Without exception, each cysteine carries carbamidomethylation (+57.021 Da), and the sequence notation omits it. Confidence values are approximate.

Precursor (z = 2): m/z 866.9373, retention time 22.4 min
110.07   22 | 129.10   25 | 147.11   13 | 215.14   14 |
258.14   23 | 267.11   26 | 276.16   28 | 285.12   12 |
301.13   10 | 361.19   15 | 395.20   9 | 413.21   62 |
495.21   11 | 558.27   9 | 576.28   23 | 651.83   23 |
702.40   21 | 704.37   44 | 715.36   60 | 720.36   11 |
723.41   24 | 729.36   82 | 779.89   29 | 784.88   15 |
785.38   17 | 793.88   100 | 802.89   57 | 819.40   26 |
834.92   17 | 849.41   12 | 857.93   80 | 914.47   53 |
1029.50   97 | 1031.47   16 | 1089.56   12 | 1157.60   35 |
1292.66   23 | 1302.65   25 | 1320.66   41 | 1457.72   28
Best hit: LTLSMRPDDKYHEK - confident, 99%
Calculated monoisotopic mass: 1731.8614 Da
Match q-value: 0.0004
Protein's organism: Homo sapiens
Order not fixed by the main ion series: L1-T2, L3-R6, P7-D8
Marked peaks: imm H 110.07 | y1-H2O 129.10 | y1 147.11 | b2 215.14 | y2-H2O 258.14 | int. HE 267.11 | y2 276.16 | int. YH 301.13 | y3-H2O 395.20 | y3 413.21 | y4-H2O 558.27 | y4 576.28 | b11-H2O++ 651.83 | b6 702.40 | y5 704.37 | b12-H2O++ 720.36 | b12++ 729.36 | b13-H2O++ 784.88 | b13-NH3++ 785.38 | b13++ 793.88 | y6 819.40 | precursor-H2O++ 857.93 | b8 914.47 | b9 1029.50 | y8 1031.47 | b10 1157.60 | a11 1292.66 | b11-H2O 1302.65 | b11 1320.66 | b12 1457.72

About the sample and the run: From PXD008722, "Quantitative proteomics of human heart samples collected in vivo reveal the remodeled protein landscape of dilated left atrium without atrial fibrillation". In terms of species, the sample is from Homo sapiens. Experimental condition: material: right atrium biopsy; clinical group: mitral valve regurgitation; fraction: 3. Digestion protease: trypsin. MS2 spectra: HCD, acquired on Q Exactive.